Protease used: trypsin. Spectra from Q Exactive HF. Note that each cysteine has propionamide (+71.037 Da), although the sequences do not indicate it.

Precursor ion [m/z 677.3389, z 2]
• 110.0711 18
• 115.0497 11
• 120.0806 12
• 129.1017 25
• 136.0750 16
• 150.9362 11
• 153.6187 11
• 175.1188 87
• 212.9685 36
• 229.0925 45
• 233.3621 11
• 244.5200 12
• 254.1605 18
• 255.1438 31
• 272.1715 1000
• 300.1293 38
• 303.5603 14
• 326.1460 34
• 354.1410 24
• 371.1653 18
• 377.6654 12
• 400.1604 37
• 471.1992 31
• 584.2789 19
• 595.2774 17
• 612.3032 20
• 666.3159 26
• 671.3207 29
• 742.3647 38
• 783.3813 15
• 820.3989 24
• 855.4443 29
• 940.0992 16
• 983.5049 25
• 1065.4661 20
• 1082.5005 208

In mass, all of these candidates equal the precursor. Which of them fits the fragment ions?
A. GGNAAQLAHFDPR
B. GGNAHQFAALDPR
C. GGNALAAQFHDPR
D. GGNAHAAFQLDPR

A, that is, GGNAAQLAHFDPR.

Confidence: 0.99
Fragment assignments: 110.0711 imm. H; 115.0497 b2; 120.0806 imm. F; 175.1188 y1; 229.0925 b3; 254.1605 y2-H2O; 255.1438 y2-NH3; 272.1715 y2; 300.1293 b4; 354.1410 b5-NH3; 371.1653 b5; 400.1604 int HFD; 471.1992 int AHFD; 595.2774 b7-NH3; 612.3032 b7; 666.3159 b8-NH3; 671.3207 y5; 742.3647 y6; 820.3989 b9; 855.4443 y7; 983.5049 y8; 1065.4661 b11-NH3; 1082.5005 b11